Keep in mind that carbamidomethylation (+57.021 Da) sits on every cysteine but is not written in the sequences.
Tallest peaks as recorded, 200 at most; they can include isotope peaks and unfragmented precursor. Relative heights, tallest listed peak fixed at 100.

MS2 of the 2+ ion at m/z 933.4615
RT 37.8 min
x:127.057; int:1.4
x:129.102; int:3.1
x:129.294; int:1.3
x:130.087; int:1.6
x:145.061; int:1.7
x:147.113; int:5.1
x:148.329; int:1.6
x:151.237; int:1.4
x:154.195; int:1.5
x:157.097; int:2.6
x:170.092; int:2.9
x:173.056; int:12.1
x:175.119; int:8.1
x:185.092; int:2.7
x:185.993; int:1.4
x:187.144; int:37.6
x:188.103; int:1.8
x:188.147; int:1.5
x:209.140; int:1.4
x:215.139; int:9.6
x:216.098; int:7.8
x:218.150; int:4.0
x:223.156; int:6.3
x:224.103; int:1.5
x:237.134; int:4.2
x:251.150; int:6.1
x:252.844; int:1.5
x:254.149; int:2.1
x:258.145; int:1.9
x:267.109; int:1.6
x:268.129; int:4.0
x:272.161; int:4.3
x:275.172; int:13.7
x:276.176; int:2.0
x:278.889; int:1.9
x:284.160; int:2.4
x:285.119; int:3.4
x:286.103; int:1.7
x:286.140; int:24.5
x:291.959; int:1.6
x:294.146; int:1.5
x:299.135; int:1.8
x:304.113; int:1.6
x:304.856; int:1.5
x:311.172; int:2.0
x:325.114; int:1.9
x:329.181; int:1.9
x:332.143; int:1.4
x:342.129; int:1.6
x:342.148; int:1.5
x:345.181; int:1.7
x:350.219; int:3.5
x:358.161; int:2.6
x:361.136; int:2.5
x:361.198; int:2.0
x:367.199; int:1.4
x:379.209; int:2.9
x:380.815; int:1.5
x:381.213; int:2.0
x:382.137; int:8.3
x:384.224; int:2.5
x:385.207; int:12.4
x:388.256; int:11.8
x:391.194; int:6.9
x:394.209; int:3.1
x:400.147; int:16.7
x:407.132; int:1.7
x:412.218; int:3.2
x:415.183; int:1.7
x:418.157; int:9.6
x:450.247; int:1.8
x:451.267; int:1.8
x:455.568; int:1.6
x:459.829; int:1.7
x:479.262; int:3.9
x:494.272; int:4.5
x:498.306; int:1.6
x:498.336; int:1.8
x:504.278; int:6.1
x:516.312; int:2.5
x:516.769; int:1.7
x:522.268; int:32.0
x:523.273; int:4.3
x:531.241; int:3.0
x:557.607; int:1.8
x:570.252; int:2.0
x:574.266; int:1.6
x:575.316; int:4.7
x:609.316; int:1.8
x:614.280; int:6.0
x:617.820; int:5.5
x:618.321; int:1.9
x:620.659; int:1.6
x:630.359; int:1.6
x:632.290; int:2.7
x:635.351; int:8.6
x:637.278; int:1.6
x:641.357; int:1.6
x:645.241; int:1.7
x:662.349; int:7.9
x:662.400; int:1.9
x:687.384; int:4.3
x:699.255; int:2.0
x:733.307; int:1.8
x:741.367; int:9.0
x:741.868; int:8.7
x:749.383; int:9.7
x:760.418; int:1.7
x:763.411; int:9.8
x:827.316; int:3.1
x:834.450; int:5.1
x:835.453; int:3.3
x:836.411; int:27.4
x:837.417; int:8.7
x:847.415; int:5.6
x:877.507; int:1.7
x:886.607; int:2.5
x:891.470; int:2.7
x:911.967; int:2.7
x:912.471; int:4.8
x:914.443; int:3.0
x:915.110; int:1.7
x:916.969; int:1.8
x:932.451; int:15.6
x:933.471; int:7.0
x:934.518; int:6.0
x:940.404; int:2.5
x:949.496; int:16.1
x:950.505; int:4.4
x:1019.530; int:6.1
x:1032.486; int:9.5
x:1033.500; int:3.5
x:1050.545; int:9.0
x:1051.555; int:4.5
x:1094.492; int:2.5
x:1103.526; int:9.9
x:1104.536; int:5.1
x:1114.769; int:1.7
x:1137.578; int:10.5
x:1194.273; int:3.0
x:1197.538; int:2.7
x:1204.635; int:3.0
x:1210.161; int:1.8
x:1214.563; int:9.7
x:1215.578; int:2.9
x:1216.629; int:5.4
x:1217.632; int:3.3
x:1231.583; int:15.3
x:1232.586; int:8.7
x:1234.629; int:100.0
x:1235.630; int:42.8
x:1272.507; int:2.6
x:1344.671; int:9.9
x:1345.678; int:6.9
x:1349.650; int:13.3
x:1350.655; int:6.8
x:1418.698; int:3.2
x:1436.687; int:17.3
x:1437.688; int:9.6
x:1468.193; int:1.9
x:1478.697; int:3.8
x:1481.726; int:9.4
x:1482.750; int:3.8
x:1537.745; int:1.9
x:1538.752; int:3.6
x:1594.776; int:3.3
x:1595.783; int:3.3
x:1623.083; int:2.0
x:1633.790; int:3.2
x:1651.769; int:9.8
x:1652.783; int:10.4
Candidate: TLGGTSDPSTLSSSALSER
Match confidence: 0.99
Calculated monoisotopic mass: 1864.9014 Da
Protein: TBC1 domain family member 22A (TBC1D22A, Q8WUA7)
Measured neutral mass: 1864.908 Da
Explained peaks: 175.119 y1 | 391.194 y3 | 504.278 y4 | 575.316 y5 | 662.349 y6 | 749.383 y7 | 836.411 y8 | 949.496 y9 | 1050.545 y10 | 1137.578 y11 | 1234.629 y12 | 617.820 y12²⁺ | 1349.650 y13 | 1436.687 y14 | 1537.745 y15 | 1651.769 y17 | 215.139 b2 | 272.161 b3 | 329.181 b4 | 632.290 b7 | 516.769 y10-H2O²⁺ | 1216.629 y12-H2O | 254.149 b3-H2O | 311.172 b4-H2O | 412.218 b5-H2O | 614.280 b7-H2O | 187.144 a2 | 157.097 int PS-CO | 185.092 int PS | 216.098 int GGT | 268.129 int PST-H2O | 286.103 int TSD-H2O | 286.140 int PST | 304.113 int TSD | 361.136 int GTSD | 188.147 a2 isotope | 618.321 y12²⁺ isotope | 837.417 y8 isotope | 950.505 y9 isotope | 1051.555 y10 isotope | 1217.632 y12-H2O isotope | 1235.630 y12 isotope | 1350.655 y13 isotope | 1437.688 y14 isotope | 1652.783 y17 isotope

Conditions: Sample organism: Homo sapiens. Recorded for this sample: clinical group: histologically normal; time: adult; material: monocytes; extract: basic reversed-phase peptide fractionation; method: basic reversed-phase fractionation, LTQ Orbitrap Elite; fraction: 16. Ion dissociation was performed by HCD.